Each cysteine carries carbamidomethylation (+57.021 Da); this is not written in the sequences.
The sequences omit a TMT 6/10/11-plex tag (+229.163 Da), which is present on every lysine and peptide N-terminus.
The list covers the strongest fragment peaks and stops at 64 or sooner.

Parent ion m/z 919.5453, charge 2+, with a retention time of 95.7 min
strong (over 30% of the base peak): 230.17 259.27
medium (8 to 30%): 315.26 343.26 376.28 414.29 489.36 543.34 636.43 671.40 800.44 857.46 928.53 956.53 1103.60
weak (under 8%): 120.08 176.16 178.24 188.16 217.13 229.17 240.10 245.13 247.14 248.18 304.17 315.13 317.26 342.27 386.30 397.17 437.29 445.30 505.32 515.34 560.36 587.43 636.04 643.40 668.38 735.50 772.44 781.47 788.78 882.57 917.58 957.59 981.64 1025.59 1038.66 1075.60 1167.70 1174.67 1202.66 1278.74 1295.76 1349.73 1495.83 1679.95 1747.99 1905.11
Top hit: IAEQEGVFVFLK
Match probability: 99%
Modified residues: only the fixed ones; Monoisotopic mass: 1837.0755 Da; Mass error: +0.3 ppm; Matched intensity: 64%; Taxon: Bacillus subtilis; Measured neutral mass: 1837.076 Da
Peak identities:
- y1, 376.28
- y2, 489.36
- y3, 636.43
- y4, 735.50
- y5, 882.57
- y6, 981.64
- y7, 1038.66
- y8, 1167.70
- y9, 1295.76
- y11, 1495.83
- b1, 343.26
- b2, 414.29
- b3, 543.34
- b4, 671.40
- b5, 800.44
- b6, 857.46
- b7, 956.53
- b8, 1103.60
- b9, 1202.66
- b10, 1349.73
- y9-NH3, 1278.74
- a1, 315.26
- a2, 386.30
- a3, 515.34
- a4, 643.40
- a5, 772.44
- a7, 928.53
- a8, 1075.60
- a9, 1174.67
- int(VF), 247.14
- int(GVF), 304.17
- int(QEG), 315.13
- imm. F, 120.08
- whole tag, 230.17

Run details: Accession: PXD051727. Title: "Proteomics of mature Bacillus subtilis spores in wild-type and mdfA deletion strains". The biological source of the sample is Bacillus subtilis PY79. Experimental condition: strain: PY79; material: mature spores; extract: high pH reversed-phase peptide fraction; fraction: 6. The protease here was trypsin. The measurements were made on Orbitrap Fusion.